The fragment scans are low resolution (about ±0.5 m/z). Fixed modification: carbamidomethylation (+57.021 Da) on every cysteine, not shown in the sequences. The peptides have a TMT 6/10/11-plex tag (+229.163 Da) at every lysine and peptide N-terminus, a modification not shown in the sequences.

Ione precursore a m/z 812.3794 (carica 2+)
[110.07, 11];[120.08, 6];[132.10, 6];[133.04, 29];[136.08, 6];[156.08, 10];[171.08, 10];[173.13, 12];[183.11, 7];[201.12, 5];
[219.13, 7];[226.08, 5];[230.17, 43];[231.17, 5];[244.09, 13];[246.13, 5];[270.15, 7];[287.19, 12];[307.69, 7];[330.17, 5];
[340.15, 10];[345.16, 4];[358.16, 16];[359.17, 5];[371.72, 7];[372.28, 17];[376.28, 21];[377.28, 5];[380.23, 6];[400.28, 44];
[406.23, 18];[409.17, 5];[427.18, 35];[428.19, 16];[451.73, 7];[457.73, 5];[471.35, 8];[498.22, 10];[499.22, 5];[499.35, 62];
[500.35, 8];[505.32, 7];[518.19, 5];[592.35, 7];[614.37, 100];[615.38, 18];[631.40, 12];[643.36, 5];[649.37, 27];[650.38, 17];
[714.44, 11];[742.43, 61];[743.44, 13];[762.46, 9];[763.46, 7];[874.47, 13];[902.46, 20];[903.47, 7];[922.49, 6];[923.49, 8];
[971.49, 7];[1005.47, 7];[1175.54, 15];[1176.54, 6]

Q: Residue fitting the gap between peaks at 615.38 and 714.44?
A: The step is 99.06; valine (V) has residue mass 99.07 and matches it.

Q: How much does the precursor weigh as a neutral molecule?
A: (m/z − 1.00728) × 2 = 1622.744 Da.

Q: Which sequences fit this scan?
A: GAAWVS[Phospho]ET[Phospho]GK
Probability: 90%

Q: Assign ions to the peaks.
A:
b1 287.19
a2 330.17
b2-H2O 340.15
b2 358.16
b2 M+1 359.17
y1 376.28
y1 M+1 377.28
y6²⁺ 505.32
y3 614.37
b4 615.38
b5 714.44

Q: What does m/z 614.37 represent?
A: You are looking at y3 at m/z 614.37, which corresponds to the last 3 residues (TGK), charge 1+.

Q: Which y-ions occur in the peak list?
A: y1, y3 and y6.